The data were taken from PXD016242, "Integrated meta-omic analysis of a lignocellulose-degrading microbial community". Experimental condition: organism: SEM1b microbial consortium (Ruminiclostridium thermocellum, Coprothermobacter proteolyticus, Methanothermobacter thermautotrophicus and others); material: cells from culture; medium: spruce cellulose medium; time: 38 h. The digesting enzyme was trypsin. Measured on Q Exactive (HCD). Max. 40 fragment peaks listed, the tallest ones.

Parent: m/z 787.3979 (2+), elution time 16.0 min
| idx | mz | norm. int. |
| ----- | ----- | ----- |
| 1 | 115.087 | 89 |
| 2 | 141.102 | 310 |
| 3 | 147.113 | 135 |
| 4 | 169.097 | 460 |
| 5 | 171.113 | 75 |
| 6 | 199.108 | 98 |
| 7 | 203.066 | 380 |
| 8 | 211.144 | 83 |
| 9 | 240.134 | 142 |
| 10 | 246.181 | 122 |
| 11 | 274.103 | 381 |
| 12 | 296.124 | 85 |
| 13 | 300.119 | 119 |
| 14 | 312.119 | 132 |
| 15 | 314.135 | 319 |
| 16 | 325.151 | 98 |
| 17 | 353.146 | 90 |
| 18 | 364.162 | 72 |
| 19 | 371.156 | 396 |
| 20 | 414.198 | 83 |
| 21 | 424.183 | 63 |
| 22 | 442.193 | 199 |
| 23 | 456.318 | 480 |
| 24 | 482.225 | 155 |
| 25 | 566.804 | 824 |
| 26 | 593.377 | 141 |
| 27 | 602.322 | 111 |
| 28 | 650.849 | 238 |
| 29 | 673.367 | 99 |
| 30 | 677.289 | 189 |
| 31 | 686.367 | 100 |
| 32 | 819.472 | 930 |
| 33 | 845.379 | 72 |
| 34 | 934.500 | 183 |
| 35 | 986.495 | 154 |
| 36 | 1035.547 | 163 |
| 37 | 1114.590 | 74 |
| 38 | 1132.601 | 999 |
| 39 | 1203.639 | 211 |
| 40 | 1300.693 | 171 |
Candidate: SDAPAPTDPEHPLVK [99%]
Modifications: none | Formula: C69H108N18O24 | Calculated monoisotopic mass: 1572.7784 Da | Matched intensity: 93% | Protein match: Succinyl-diaminopimelate desuccinylase (COPRO5265_0246, B5Y767) | Location: 320-334 | Organism: Coprothermobacter proteolyticus | Order taken from the database: S1-D2, P9-E10, P12-L13
Annotated peaks: 1132.60 y10 | 819.47 y7 | 566.80 y10++ | 456.32 y4 | 169.10 internal AP | 371.16 b4 | 274.10 b3 | 203.07 b2 | 314.14 internal PTD | 141.10 internal AP-CO | 650.85 y12++ | 1203.64 y11 | 442.19 b5 | 677.29 internal PTDPEH | 934.50 y8 | 1300.69 y12 | 1035.55 y9 | 482.23 internal PAPTD | 240.13 internal APA | 593.38 y5 | 147.11 y1 | 246.18 y2 | 602.32 y11++ | 686.37 y13++ | 673.37 internal PEHPLV | 199.11 internal PT | 353.15 b4-H2O | 296.12 internal PTD-H2O | 414.20 a5 | 211.14 internal PL | 171.11 internal PT-CO | 1114.59 y10-H2O | 364.16 internal PEH | 424.18 b5-H2O